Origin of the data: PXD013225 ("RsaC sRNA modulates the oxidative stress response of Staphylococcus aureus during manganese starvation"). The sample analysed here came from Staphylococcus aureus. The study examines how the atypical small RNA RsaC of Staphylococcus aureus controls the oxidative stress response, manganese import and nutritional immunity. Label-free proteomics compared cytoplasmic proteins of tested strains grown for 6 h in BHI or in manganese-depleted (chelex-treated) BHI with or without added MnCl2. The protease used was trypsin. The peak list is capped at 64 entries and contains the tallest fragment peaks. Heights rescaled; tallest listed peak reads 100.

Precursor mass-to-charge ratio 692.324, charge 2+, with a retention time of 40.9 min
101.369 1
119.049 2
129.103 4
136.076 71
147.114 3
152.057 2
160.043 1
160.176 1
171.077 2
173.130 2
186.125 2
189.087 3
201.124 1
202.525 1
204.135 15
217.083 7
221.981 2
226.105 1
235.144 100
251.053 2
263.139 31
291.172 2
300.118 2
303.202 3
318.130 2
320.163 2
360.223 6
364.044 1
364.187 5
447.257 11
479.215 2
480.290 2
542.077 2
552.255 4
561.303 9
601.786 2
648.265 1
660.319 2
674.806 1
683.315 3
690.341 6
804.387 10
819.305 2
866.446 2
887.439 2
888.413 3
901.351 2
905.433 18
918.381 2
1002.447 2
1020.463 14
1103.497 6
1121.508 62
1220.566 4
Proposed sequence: YVTDTNENSGVGK
Confidence: 0.99
Close rivals: none
Formula: C57H90N16O24
Theoretical neutral mass: 1382.6314 Da
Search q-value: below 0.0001
Neutral mass: 1382.633 Da
Residues the ladder does not order: none
Peak identities:
147.114  y1+
204.135  y2+
303.202  y3+
360.223  y4+
447.257  y5+
561.303  y6+
690.341  y7+
804.387  y8+
905.433  y9+
1020.463  y10+
1121.508  y11+
1220.566  y12+
263.139  b2+
364.187  b3+
479.215  b4+
129.103  y1-H2O+
186.125  y2-H2O+
888.413  y9-NH3+
1002.447  y10-H2O+
1103.497  y11-H2O+
552.255  y11-H2O++
601.786  y12-H2O++
235.144  a2+
683.315  parent-H2O++
173.130  internal VT-CO
189.087  internal TD-CO
201.124  internal VT
217.083  internal TD
300.118  internal TDT-H2O
318.130  internal TDT
136.076  imm(Y)